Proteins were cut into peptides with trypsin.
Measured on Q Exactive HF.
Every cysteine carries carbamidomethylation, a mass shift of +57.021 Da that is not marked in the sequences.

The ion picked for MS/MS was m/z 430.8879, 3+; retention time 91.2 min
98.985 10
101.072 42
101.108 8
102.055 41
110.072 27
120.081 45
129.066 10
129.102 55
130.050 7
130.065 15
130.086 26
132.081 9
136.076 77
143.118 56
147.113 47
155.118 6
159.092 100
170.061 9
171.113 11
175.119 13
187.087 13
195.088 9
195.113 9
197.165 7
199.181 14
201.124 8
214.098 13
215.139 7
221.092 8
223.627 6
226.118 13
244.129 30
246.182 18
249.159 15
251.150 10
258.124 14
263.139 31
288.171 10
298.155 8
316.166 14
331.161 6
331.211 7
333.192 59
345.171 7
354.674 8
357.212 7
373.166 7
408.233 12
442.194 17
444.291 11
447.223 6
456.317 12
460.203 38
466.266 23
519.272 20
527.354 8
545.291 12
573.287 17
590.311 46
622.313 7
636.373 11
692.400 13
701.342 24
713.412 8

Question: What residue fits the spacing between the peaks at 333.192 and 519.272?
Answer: A difference of 186.080 is observed; it matches tryptophan (W), residue mass 186.079.

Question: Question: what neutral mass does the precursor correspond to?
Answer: Applying (m/z − 1.00728) × 3 yields 1289.642 Da.

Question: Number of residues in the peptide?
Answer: 10 residues long.

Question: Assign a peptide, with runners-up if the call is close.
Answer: KDSELQAWWK [very high]

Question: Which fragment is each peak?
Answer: [(101.072, "imm Q"), (101.108, "a1"), (102.055, "imm E"), (129.102, "y1-H2O"), (130.086, "y1-NH3"), (147.113, "y1"), (159.092, "imm W"), (226.118, "b2-H2O"), (244.129, "b2"), (316.166, "y2-NH3"), (331.161, "b3"), (333.192, "y2"), (442.194, "b4-H2O"), (460.203, "b4"), (519.272, "y3"), (545.291, "a5"), (573.287, "b5"), (590.311, "y4"), (701.342, "b6")]

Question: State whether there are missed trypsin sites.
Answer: Yes; the enzyme missed 1, after K1.